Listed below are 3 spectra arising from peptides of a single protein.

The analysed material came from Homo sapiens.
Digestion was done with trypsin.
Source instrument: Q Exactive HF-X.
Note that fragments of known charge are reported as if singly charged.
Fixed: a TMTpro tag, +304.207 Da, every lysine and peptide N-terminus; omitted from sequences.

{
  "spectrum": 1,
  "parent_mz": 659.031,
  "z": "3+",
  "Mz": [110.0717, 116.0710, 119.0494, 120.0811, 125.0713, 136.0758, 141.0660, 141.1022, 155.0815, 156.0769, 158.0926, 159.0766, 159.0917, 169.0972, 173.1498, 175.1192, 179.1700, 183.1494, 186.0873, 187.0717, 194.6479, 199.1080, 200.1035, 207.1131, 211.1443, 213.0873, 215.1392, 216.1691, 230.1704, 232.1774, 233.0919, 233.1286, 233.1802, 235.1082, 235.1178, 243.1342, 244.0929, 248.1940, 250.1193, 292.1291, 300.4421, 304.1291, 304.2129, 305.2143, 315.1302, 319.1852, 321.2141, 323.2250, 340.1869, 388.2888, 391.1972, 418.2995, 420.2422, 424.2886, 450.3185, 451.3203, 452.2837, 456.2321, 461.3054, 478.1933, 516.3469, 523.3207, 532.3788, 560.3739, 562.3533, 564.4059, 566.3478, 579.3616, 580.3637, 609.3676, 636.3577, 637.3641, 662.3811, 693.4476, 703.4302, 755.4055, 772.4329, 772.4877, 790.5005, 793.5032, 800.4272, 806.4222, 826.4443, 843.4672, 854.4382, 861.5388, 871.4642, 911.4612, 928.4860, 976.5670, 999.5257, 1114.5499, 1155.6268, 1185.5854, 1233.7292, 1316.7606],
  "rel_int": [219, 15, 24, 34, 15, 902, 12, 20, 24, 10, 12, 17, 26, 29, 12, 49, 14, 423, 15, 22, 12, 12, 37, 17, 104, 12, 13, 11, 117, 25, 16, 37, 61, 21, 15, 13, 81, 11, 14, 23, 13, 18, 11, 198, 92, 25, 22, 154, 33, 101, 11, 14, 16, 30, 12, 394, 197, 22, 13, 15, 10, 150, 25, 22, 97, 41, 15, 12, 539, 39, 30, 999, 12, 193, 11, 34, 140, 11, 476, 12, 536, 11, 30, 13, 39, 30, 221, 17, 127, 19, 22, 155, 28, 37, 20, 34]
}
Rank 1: FANYAGADAPIEK
P(correct): 99%
Close rivals: none in contention
Peaks accounted for:
ion	m/z
immonium F	120.0811
immonium Y	136.0758
int AP-CO	141.1022
int AN-CO	158.0926
int AD-CO	159.0766
int AP	169.0972
int PI-CO	183.1494
int AN	186.0873
int AD	187.0717
int AGA	200.1035
int YA-CO	207.1131
int PI	211.1443
int IE-CO	215.1392
int YA	235.1082
int IE	243.1342
int GAD	244.0929
int YAG	292.1291
cleaved tag	305.2143
int AGAD	315.1302
int PIE	340.1869
a1	424.2886
y1	451.3203
b1	452.2837
b2	523.3207
y2-H2O	562.3533
y2	580.3637
a3	609.3676
b3	637.3641
y3	693.4476
a4	772.4329
y4-H2O	772.4877
y4	790.5005
b4	800.4272
a5	843.4672
b5-NH3	854.4382
y5	861.5388
b5	871.4642
b6-NH3	911.4612
b6	928.4860
y6	976.5670
b7	999.5257
b8	1114.5499
b9	1185.5854

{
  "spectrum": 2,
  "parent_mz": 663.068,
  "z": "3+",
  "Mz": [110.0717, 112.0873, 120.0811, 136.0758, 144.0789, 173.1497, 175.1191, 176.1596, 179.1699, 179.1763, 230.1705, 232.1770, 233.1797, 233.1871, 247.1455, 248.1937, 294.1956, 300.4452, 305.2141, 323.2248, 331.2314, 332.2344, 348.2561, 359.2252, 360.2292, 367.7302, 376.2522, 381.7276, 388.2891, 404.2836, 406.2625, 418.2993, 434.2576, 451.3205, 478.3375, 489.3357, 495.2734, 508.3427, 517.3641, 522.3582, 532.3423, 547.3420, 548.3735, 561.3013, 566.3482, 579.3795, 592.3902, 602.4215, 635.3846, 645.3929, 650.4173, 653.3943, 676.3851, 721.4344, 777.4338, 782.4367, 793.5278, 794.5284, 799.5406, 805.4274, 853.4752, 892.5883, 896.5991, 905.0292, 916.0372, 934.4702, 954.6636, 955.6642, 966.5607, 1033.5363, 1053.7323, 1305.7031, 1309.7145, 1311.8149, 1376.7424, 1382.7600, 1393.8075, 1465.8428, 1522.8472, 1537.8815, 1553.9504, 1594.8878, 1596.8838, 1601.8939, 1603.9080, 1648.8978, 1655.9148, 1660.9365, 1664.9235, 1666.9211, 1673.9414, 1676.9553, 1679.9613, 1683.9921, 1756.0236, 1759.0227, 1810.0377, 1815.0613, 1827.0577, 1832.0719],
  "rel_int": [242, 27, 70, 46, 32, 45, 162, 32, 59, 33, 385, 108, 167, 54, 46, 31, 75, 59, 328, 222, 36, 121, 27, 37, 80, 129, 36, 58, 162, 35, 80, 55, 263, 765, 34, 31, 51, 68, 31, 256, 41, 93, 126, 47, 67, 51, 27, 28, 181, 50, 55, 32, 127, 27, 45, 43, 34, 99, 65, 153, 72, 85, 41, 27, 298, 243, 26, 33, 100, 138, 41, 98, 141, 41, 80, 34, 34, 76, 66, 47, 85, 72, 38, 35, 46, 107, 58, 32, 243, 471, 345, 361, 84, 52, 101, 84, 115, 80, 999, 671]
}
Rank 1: Q(+0.98)LEEEVKAK
P(correct): 99%
Close rivals: none in contention
Peaks accounted for:
ion	m/z
cleaved tag	305.2141
a1	406.2625
b1	434.2576
y1	451.3205
y2	522.3582
b2	547.3420
b3	676.3851
a4	777.4338
b4	805.4274
b5	934.4702
y3	954.6636
b6	1033.5363
y4	1053.7323
y6	1311.8149
b7	1465.8428
y8	1553.9504

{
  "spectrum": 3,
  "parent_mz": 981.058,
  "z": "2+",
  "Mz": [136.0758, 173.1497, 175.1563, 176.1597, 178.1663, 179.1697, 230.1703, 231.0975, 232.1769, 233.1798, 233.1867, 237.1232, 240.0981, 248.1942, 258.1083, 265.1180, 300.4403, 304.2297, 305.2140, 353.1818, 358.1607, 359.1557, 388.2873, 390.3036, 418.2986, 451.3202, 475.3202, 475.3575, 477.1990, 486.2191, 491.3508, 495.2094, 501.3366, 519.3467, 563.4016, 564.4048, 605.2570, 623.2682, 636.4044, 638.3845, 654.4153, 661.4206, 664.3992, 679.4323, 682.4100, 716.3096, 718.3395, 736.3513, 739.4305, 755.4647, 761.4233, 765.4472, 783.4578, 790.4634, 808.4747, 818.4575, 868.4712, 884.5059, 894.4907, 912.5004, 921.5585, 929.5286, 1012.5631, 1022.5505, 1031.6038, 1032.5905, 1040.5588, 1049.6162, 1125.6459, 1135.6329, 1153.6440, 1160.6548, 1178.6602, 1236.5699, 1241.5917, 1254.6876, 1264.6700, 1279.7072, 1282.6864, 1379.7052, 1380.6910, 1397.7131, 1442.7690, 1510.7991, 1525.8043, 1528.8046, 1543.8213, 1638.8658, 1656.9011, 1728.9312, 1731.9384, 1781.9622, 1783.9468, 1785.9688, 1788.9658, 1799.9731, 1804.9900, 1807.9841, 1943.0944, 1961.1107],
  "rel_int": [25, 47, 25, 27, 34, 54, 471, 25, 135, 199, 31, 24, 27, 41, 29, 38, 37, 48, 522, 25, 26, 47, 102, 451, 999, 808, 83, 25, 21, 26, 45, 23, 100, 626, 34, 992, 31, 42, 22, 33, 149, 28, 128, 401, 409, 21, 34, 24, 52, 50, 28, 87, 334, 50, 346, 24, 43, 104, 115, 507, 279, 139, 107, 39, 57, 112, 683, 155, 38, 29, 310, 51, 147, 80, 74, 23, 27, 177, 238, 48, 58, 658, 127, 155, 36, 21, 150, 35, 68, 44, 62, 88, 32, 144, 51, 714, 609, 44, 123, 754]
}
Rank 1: LTYTQ(+0.98)QLEDLK
P(correct): 99%
Close rivals: none in contention
Peaks accounted for:
ion	m/z
immonium Y	136.0758
int TQ(+0.98)	231.0975
int TY-CO	237.1232
int Q(+0.98)Q	258.1083
int TY	265.1180
cleaved tag	305.2140
int LED	358.1607
int TQ(+0.98)Q	359.1557
a1	390.3036
b1	418.2986
y1	451.3202
int QLED	486.2191
a2	491.3508
int TYTQ(+0.98)	495.2094
b2-H2O	501.3366
b2	519.3467
y2	564.4048
a3	654.4153
y3-H2O	661.4206
b3-H2O	664.3992
y3	679.4323
b3	682.4100
a4	755.4647
b4-H2O	765.4472
b4	783.4578
y4-H2O	790.4634
y4	808.4747
a5	884.5059
b5-H2O	894.4907
b5	912.5004
y5	921.5585
a6	1012.5631
b6-H2O	1022.5505
y6-H2O	1031.6038
y6-NH3	1032.5905
b6	1040.5588
y6	1049.6162
a7	1125.6459
b7-H2O	1135.6329
b7	1153.6440
y7-H2O	1160.6548
y7	1178.6602
a8	1254.6876
b8-H2O	1264.6700
y8	1279.7072
b8	1282.6864
b9-H2O	1379.7052
b9-NH3	1380.6910
b9	1397.7131
y9	1442.7690
b10	1510.7991
y10-H2O	1525.8043
y10	1543.8213
precursor	1961.1107

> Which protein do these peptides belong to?
Myosin-7 (MYH7, P12883).